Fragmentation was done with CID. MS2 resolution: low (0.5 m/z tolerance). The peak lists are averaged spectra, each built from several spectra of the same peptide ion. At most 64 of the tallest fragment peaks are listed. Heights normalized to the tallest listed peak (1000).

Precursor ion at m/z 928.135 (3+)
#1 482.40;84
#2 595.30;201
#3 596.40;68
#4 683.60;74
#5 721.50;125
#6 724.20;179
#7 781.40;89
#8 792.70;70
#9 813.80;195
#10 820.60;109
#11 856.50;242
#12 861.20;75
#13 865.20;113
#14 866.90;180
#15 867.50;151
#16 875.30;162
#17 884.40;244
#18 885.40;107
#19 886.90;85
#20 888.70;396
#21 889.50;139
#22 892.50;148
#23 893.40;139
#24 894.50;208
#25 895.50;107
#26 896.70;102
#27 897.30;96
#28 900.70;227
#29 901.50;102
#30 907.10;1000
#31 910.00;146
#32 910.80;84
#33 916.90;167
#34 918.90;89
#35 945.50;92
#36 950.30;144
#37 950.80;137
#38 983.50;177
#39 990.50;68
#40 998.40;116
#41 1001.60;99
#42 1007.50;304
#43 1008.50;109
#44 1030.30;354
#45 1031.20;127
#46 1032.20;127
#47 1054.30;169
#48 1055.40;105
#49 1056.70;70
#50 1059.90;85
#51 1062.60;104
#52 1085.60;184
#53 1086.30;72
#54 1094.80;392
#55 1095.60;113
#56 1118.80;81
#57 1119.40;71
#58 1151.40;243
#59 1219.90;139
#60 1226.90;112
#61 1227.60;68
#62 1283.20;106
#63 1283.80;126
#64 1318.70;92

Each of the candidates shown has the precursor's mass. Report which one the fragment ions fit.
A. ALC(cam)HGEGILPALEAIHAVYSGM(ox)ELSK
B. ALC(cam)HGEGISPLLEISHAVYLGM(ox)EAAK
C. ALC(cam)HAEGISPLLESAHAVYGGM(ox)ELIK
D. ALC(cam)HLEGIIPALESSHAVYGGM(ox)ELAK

Result: D, ALC(cam)HLEGIIPALESSHAVYGGM(ox)ELAK. Matched ions (b and y): 8 for A, 6 for B, 4 for C and 25 for D.

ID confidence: 99%
Annotation:
* 884.40 = y8
* 983.50 = y9
* 683.60 = y13^2+
* 888.70 = y17^2+
* 1001.60 = y19^2+
* 1030.30 = y20^2+
* 1094.80 = y21^2+
* 1151.40 = y22^2+
* 1219.90 = y23^2+
* 595.30 = b5
* 781.40 = b7
* 894.50 = b8
* 1007.50 = b9
* 865.20 = b16^2+
* 900.70 = b17^2+
* 950.30 = b18^2+
* 1226.90 = b23^2+
* 1283.20 = b24^2+
* 1318.70 = b25^2+
* 990.50 = b9-NH3
* 885.40 = y8 M+1
* 895.50 = b8 M+1
* 1008.50 = b9 M+1